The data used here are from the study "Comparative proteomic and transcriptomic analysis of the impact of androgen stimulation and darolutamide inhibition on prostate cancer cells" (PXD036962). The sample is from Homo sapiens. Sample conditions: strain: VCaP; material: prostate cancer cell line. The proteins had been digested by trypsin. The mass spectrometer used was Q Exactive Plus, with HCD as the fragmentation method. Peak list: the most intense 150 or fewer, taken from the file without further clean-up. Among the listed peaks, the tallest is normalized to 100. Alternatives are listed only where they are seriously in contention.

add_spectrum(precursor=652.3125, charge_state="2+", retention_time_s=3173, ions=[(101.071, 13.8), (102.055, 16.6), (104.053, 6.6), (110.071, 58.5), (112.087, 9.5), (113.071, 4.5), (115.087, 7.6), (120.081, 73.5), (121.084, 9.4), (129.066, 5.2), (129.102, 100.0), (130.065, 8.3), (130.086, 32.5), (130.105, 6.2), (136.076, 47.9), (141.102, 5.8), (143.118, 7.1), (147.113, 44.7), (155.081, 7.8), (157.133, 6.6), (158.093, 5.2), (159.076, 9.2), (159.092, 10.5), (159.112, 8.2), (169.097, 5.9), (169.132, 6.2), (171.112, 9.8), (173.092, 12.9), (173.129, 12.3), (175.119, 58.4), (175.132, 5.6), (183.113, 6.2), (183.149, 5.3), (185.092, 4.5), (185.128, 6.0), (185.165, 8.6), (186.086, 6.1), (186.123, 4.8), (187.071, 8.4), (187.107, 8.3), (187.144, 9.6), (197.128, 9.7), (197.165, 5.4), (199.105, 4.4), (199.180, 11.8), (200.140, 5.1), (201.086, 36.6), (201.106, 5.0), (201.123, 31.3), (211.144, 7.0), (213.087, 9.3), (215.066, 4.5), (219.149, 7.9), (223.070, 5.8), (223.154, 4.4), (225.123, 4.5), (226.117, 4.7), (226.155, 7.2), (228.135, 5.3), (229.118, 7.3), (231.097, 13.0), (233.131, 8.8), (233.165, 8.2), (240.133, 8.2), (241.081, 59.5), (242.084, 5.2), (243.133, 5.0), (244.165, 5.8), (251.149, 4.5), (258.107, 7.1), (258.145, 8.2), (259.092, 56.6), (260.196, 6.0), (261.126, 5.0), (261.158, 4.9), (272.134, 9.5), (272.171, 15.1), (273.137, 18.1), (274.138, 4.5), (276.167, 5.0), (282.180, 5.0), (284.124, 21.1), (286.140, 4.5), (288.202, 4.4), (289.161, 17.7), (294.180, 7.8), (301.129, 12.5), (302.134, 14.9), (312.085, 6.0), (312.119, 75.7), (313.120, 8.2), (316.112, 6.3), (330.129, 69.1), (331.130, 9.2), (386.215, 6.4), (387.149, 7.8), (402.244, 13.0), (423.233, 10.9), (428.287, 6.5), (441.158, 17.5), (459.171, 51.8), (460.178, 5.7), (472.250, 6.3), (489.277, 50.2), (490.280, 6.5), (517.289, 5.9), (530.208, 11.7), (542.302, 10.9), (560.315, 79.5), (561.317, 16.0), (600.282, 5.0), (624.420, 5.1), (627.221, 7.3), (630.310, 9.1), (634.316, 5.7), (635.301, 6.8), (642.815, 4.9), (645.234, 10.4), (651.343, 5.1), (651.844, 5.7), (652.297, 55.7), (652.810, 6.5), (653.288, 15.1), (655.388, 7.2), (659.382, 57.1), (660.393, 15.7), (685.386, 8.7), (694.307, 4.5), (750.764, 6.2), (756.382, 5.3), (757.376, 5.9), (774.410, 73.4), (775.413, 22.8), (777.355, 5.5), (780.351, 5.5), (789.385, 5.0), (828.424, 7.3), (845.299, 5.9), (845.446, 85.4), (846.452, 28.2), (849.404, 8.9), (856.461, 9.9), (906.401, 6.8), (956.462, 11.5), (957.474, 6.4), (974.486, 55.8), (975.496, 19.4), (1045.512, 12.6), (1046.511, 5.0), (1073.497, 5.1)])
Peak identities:
y1 +R	175.12
y2 +N	289.16
y3 +L	402.24
y4 +S	489.28
y5 +A	560.32
y6 +V	659.38
y7 +D	774.41
y8 +A	845.45
y9 +E	974.49
b2 +[+27.9949]-ET	259.09
b3 +A	330.13
b4 +E	459.17
b5 +A	530.21
b6 +D	645.23
y1-NH3	158.09
y2-NH3	272.13
y4-NH3	472.25
y5-H2O	542.30
y7-NH3	757.38
y8-NH3	828.42
b2-H2O	241.08
b3-H2O	312.12
b4-H2O	441.16
b6-H2O	627.22
a2	231.10
a3	302.13
int VA-CO	143.12
int TA-H2O	155.08
int AS	159.08
int VA	171.11
int TA	173.09
int SL-CO	173.13
int SL-H2O	183.11
int AD	187.07
int LN-CO	200.14
int AE	201.09
int SL	201.12
int LN	228.14
int VAS-H2O	240.13
int VAS	258.15
int ADV	286.14
int EAD	316.11
int AEAD	387.15
immonium E	102.06
immonium R-NH3	112.09
b2-H2O 13C	242.08
b3-H2O 13C	313.12
b3 13C	331.13
b4 13C	460.18
y4 13C	490.28
y5 13C	561.32
y7 13C	775.41
y8 13C	846.45
y9 13C	975.50
Likeliest peptide: [+27.9949]-ETAEADVASLNR (0.90)
Modifications: formylation on the N-terminus
Precursor neutral mass: 1302.610 Da
Order taken from the database: E1-T2